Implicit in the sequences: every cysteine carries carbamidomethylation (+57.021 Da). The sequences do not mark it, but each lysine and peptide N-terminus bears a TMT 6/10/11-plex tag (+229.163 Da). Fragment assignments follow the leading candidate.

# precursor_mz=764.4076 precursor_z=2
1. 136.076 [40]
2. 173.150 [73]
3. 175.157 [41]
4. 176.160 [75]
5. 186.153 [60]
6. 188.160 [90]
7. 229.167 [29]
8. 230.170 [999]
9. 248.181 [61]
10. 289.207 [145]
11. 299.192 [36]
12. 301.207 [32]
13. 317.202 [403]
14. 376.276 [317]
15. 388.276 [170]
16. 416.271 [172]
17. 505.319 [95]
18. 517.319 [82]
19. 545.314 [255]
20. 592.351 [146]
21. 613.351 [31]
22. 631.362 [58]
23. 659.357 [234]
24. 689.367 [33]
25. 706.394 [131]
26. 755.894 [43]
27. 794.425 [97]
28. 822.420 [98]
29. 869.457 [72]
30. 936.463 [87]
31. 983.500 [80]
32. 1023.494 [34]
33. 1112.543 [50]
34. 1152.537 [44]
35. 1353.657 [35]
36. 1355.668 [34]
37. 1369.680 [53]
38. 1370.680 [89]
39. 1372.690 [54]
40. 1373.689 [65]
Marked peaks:
- 230.170: tag ion
- 317.202: b(1)
- 376.276: y(1)
- 545.314: b(3)
- 659.357: b(4)
- 416.271: b(2)
- 388.276: a(2)
- 592.351: y(3)
- 289.207: a(1)
- 706.394: y(4)
- 822.420: b(5)
- 794.425: a(5)
- 505.319: y(2)
- 936.463: b(6)
- 517.319: a(3)
- 983.500: y(6)
- 869.457: y(5)
- 631.362: a(4)
- 1112.543: y(7)
- 1152.537: b(8)
- 755.894: precursor-NH3^2+
- 136.076: immonium Y
- 1023.494: b(7)
- 689.367: y(4)-NH3
Candidate: SVENYNSEK
P(correct): 99%
Not ruled out: nothing close
Molecular formula: C60[13C]8H108N14[15N]2O23 | Calculated mass: 1526.7982 Da | Backbone bonds with an ion: 8 of 8 | Taxon: Plasmodium falciparum | Neutral mass: 1526.801 Da

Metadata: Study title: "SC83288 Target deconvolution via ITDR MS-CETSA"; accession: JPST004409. The biological material was derived from Plasmodium falciparum. Target deconvolution of the antimalarial compound SC83288 in live Plasmodium falciparum using isothermal dose-response mass spectrometry cellular thermal shift assay (ITDR-MS-CETSA). Cells were treated with a 10-point drug concentration range plus DMSO, heated at one of four temperatures (37, 50, 55, 60 °C), and the dose series was multiplexed by TMT labelling and split into 20 high-pH fractions per temperature. The sample: run type: fraction series; material: live cells; treatment: SC83288 dose series and vehicle (DMSO); thermal challenge temperature: 37 °C; TMT channels: 10-point SC83288 concentration range and DMSO; fraction: 8. Digested with trypsin. Instrument: Q Exactive, HCD.